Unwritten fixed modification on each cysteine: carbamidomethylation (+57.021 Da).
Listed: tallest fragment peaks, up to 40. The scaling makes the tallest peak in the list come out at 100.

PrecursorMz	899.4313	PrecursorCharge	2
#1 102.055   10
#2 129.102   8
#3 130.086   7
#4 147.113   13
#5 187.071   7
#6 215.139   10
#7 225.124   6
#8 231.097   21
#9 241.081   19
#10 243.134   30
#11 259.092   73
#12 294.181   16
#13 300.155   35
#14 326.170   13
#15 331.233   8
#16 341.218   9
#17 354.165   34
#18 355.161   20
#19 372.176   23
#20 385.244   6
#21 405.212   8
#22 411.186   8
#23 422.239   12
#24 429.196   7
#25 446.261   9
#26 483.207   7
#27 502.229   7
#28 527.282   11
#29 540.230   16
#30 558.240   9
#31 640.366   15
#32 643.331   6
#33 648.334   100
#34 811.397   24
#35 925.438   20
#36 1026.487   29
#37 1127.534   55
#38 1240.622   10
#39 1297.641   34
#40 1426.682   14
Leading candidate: EELEGLTTNYPEQFK
Certainty: 99%
Alternative assignments: none
Chemical formula: C80H120N18O29; Calculated mass: 1796.8469 Da; Error: +0.7 ppm; Backbone bonds with an ion: 12 of 14; Order not shown by the fragments: P11-E12
Fragment ions:
mz,ion
102.055,a1
129.102,y1-18
130.086,y1-17
147.113,y1
187.071,internal EG
215.139,internal LT
225.124,internal EL-18
231.097,a2
241.081,b2-18
243.134,internal EL
259.092,b2
294.181,y2
300.155,internal LEG
354.165,b3-18
355.161,internal PEQ
372.176,b3
405.212,y3-17
422.239,y3
429.196,internal ELEG
483.207,b4-18
502.229,internal PEQF
540.230,b5-18
558.240,b5
648.334,y5
811.397,y6
925.438,y7
1026.487,y8
1127.534,y9
1240.622,y10
1297.641,y11
1426.682,y12

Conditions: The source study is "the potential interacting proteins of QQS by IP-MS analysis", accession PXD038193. Species of origin: Arabidopsis thaliana. The sample: material: anthers; time: flower stage 12-15; genotype: wild type; extract: anti-FLAG immunoprecipitation. The protein sample was treated with trypsin for digestion. Spectra were recorded on LTQ using HCD fragmentation.